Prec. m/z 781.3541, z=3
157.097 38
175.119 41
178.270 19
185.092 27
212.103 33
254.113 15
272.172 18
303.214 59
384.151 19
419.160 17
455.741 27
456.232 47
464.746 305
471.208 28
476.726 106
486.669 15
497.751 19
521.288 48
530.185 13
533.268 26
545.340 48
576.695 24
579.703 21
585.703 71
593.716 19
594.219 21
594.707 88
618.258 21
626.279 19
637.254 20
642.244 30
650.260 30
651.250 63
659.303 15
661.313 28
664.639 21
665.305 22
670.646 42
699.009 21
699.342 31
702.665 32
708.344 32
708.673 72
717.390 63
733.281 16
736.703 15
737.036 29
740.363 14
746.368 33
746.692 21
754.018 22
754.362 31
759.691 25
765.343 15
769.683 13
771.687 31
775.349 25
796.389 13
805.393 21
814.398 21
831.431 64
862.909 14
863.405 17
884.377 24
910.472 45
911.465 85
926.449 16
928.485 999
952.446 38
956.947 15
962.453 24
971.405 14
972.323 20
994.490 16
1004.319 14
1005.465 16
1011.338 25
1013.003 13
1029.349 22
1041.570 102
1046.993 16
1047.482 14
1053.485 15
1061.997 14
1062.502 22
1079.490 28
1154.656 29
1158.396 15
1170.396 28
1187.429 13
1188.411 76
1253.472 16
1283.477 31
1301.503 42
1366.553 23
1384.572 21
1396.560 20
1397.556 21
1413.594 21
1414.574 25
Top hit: no confident match

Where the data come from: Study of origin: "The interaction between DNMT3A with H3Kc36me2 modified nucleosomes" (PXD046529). This one is from Homo sapiens. Recorded for this sample: material: recombinant DNMT3A1 (1-427) in complex with H3Kc36me2 nucleosomes; treatment: EDC/sulfo-NHS cross-linking; extract: gel bands above DNMT3A1 1-427, tryptic digest. Proteins were proteolysed with trypsin. Mass spectrometer: Orbitrap Fusion Lumos.